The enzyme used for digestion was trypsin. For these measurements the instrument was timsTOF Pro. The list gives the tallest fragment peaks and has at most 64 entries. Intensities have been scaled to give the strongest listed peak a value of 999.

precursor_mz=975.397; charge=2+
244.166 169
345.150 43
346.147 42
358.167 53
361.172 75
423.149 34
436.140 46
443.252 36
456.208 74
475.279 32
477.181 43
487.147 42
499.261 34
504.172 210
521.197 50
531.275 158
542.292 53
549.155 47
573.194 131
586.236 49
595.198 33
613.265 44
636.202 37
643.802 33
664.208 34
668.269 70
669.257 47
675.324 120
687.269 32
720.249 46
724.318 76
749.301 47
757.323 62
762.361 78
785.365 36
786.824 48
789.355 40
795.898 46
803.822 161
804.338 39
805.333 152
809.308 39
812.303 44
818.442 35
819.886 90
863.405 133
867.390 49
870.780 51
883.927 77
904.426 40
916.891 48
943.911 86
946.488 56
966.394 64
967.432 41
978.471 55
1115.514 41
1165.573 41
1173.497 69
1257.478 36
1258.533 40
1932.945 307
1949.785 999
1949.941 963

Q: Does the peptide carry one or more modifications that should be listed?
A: Yes. Present: carbamidomethylation on C4, carbamidomethylation on C5 and oxidation on M7.

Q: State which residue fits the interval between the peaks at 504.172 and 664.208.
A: Subtraction gives 160.036, which matches the residue mass of cysteine (C) with carbamidomethylation (160.031).

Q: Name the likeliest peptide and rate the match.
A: DDLC[Carbamidomethyl]C[Carbamidomethyl]IM[Oxidation]YTSGSTGEPK
Confidence: 99%

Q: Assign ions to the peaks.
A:
- y_2, 244.17
- b_4, 504.17
- y_5, 531.28
- y_12++, 643.80
- b_5, 664.21
- y_7, 675.32
- y_8, 762.36
- y_14++, 803.82
- y_9, 863.41
- parent-H2O++, 966.39
- y_11, 1173.50
- b_10-H2O, 1257.48
- parent, 1949.79